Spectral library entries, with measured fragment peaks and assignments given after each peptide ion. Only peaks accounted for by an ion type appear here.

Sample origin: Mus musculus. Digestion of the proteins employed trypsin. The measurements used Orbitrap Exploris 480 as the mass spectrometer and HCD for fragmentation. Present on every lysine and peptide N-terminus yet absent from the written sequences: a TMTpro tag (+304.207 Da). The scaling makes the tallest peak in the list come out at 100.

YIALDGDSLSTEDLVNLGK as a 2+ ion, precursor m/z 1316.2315
305.215/27 <whole tag>;
346.126/4 <internal TED>;
433.158/5 <internal STED>;
440.285/33 <a1+>;
451.322/31 <y1+>;
468.280/100 <b1+>;
508.344/75 <y2+>;
553.370/14 <a2+>;
581.365/65 <b2+>;
621.429/34 <y3+>;
624.407/5 <a3+>;
652.402/67 <b3+>;
718.445/6 <y4-NH3+>;
735.472/56 <y4+>;
737.493/5 <a4+>;
765.487/30 <b4+>;
834.541/20 <y5+>;
880.515/54 <b5+>;
937.536/4 <b6+>;
947.626/18 <y6+>;
1052.564/31 <b7+>;
1062.653/9 <y7+>;
1121.585/9 <b8-H2O+>;
1139.596/15 <b8+>;
1191.696/5 <y8+>;
1224.684/3 <a9+>;
1234.670/7 <b9-H2O+>;
1252.680/10 <b9+>;
1292.745/5 <y9+>;
1321.703/3 <b10-H2O+>;
1339.712/6 <b10+>;
1379.778/7 <y10+>;
1579.894/4 <y12+>;
1684.832/11 <b13+>;
1751.944/5 <y14+>;
1797.915/5 <b14+>;
1896.984/3 <b15+>
Confidence: 99%